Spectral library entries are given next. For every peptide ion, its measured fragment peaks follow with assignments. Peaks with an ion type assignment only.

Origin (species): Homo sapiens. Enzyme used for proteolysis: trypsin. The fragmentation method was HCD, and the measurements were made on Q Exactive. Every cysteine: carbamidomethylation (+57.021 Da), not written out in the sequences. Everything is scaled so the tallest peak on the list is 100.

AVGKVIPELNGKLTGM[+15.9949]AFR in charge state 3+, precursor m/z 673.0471
1449.749(16) y13
1385.754(13) y13-CH4SO
1110.571(11) y10
924.013(14) y17 2+
831.456(16) y15 2+
811.412(34) y7
794.475(15) b8
781.920(35) y14 2+
749.921(19) y14-CH4SO 2+
747.414(29) y7-CH4SO
725.378(100) y13 2+
716.868(12) y13-NH3 2+
698.328(26) y6
693.379(45) y13-CH4SO 2+
651.714(12) p-CH4SO 3+
634.330(19) y6-CH4SO
612.331(12) y11 2+
597.281(11) y5
568.381(24) b6
455.297(24) b5
398.276(15) int. GKVI
285.192(15) int. VGK
186.124(64) int. GK
175.119(13) y1
171.113(53) b2
143.118(62) a2
Posterior probability: 99%

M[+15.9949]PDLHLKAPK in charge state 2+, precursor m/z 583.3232
1018.600(10) y9
922.475(10) b8
921.545(13) y8
904.467(10) b8-H2O
858.480(15) b8-CH4SO
806.521(12) y7
787.441(9) b7-CH4SO
693.441(14) y6
659.349(9) b6-CH4SO
610.263(9) b5
574.318(16) p-H2O 2+
556.380(16) y5
551.324(60) p-CH4SO 2+
509.805(18) y9 2+
443.296(12) y4
360.122(10) b3
315.202(26) y3
296.123(9) b3-CH4SO
251.149(10) int. LH
245.095(12) b2
244.165(100) y2
226.155(26) y2-H2O
181.097(13) b2-CH4SO
147.113(33) y1
130.086(14) y1-NH3
129.102(71) y1-H2O
110.072(24) immonium H
Posterior probability: 99%

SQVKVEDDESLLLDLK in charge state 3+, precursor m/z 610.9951
1117.498(18) b10
1099.489(23) b10-H2O
1030.468(13) b9
901.424(39) b8
884.404(10) b8-NH3
808.439(10) y14 2+
801.507(64) y7
786.398(11) b7
714.475(39) y6
601.391(100) y5
542.326(18) b5
488.308(63) y4
455.286(17) int. LLLD
375.224(37) y3
342.202(50) int. LLD
315.166(17) b3
260.197(60) y2
229.118(15) int. VE
228.171(18) int. VK
227.175(13) int. LL
216.098(72) b2
201.123(19) int. SL
199.180(15) int. LL-CO
199.071(11) b2-NH3
173.129(19) int. SL-CO
147.113(32) y1
130.086(12) y1-NH3
129.102(78) y1-H2O
102.055(34) immonium E
Posterior probability: 99%

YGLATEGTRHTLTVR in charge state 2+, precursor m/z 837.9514
1500.780(25) b14
1472.783(17) a14
1401.708(5) b13
1324.697(9) y12-NH3
1253.656(15) y11-NH3
1152.607(13) y10-NH3
1023.568(14) y9-NH3
949.470(10) b9
829.437(100) p-NH3 2+
828.941(52) p-H2O 2+
726.425(17) y6
701.361(6) b13 2+
692.356(11) b13-H2O 2+
662.852(4) y12-NH3 2+
589.367(5) y5
520.801(44) y9 2+
488.318(4) y4
375.234(5) y3
334.176(12) b3
221.092(6) b2
175.119(55) y1
136.075(5) immonium Y
Posterior probability: 99%